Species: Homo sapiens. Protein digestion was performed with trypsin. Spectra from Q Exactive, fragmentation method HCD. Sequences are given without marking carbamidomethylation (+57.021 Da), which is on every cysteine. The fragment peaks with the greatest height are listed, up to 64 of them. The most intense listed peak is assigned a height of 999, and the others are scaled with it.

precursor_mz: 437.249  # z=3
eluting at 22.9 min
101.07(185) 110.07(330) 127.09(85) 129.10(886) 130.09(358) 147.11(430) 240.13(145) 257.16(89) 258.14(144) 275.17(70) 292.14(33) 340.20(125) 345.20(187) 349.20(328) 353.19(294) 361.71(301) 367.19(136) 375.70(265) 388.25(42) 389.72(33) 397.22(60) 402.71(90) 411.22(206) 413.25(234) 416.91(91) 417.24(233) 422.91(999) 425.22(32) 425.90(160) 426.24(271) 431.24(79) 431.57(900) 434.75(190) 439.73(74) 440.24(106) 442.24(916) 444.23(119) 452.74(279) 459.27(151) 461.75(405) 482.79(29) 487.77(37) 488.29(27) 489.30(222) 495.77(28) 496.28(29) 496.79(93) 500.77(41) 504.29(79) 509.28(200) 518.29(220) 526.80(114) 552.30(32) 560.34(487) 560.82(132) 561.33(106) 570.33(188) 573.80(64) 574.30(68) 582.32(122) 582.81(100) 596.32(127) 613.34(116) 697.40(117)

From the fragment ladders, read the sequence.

With a charge of 3+, the precursor at m/z 437.249 amounts to 1308.725 Da as a neutral molecule.

y ions in order from the C-terminus, measured from water plus a proton (19.018):
y1 147.11: +128.09 = K
y2 275.17: +128.06 = Q
y3 388.25: +113.08 = L/I
y4 489.30: +101.05 = T
y5 560.34: +71.04 = A
y6 697.40: +137.06 = H
Taking the last y ion from MH+ leaves 612.33 = a gap of unknown composition

We read the b series from the N-terminus, starting from a proton (1.007):
b 442.24: +441.23 = a gap of unknown composition
b 613.34: +171.10 = K(+43.01)

These singly charged ions give only part of the sequence: [gap 441.23]K[Carbamyl]HATLQK. I and L are not distinguished.

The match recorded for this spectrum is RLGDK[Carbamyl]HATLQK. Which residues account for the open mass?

RLGD accounts for the 441.23 gap (calc. 441.234).
Its calculated mass is 1308.726 Da, and the precursor gives 1308.725.

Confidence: 90%
Peak labels: imm. Q 101.07; imm. H 110.07; b2-NH3^2+ 127.09; y1-H2O 129.10; y1-NH3 130.09; y1 147.11; y2-H2O 257.16; y2-NH3 258.14; y2 275.17; y6-H2O^2+ 340.20; y6^2+ 349.20; b6-NH3^2+ 367.19; b6^2+ 375.70; y3 388.25; b7-NH3^2+ 402.71; b7^2+ 411.22; b4-NH3 425.22; y7-NH3^2+ 426.24; prec-H2O^3+ 431.24; prec-NH3^3+ 431.57; y7^2+ 434.75; b4 442.24; b8-H2O^2+ 452.74; b8^2+ 461.75; y4 489.30; b9-H2O^2+ 509.28; b9^2+ 518.29; y5 560.34; b10-NH3^2+ 573.80; b10-NH3^2+ isotope 574.30; b10^2+ 582.32; b5-NH3 596.32; b5 613.34; y6 697.40